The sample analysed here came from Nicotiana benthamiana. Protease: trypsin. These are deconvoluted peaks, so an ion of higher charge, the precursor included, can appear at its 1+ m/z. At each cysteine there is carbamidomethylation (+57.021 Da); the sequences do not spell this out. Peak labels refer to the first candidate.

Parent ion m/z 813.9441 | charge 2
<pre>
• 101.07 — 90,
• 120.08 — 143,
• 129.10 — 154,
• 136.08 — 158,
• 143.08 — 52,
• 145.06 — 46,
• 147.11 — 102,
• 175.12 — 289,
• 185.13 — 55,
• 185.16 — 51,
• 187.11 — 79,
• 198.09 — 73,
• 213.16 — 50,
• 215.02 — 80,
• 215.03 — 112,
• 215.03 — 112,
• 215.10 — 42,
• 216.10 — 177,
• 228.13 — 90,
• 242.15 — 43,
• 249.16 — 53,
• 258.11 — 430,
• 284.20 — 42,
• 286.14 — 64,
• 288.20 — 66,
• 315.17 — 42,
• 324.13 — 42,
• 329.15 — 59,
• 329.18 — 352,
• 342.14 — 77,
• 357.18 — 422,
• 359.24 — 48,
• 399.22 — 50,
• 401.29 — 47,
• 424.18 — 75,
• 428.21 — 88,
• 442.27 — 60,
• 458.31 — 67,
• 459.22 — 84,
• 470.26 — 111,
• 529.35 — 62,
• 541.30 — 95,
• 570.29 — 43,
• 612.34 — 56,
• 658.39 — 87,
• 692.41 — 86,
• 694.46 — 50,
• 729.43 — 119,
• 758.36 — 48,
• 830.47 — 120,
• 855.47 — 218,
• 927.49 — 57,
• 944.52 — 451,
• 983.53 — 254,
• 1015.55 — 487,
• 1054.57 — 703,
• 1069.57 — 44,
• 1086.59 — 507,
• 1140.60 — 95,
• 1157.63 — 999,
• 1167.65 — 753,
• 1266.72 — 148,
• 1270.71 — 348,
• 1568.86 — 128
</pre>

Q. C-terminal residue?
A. Arginine, written R.

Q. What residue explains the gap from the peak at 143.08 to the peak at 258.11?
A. The observed gap, 115.03, agrees with the residue mass of aspartate (D), 115.03.

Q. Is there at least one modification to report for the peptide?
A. None to report.

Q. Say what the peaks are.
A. y1+ +R at 175.12, y2+ +L at 288.20, y3+ +A at 359.24, y4+ +V at 458.31, y6+ +AE at 658.39, y7+ +A at 729.43, y8+ +T at 830.47, y9+ +N at 944.52, y10+ +A at 1015.55, y11+ +A at 1086.59, y12+ +A at 1157.63, y13+ +I at 1270.71, b2+ +AA at 143.08, b3+ +D at 258.11, b4+ +V at 357.18, b5+ +I at 470.26, b6+ +A at 541.30, b7+ +A at 612.34, y9-NH3+ at 927.49, y11-NH3+ at 1069.57, y12-NH3+ at 1140.60, a4+ at 329.18, a5+ at 442.27, internal IA at 185.13, internal VI-CO at 185.16, internal DV-CO at 187.11, internal NT-H2O at 198.09, internal VI at 213.16, internal DV at 215.10, internal NT at 216.10, internal VIA at 284.20, internal ADV at 286.14, internal ADVI at 399.22

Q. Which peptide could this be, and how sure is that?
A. AADVIAAANTAAEVALR (prob. 99%)

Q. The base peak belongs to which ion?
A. It is y12+ at m/z 1157.63: the last 12 residues (AAANTAAEVALR), charge 1+.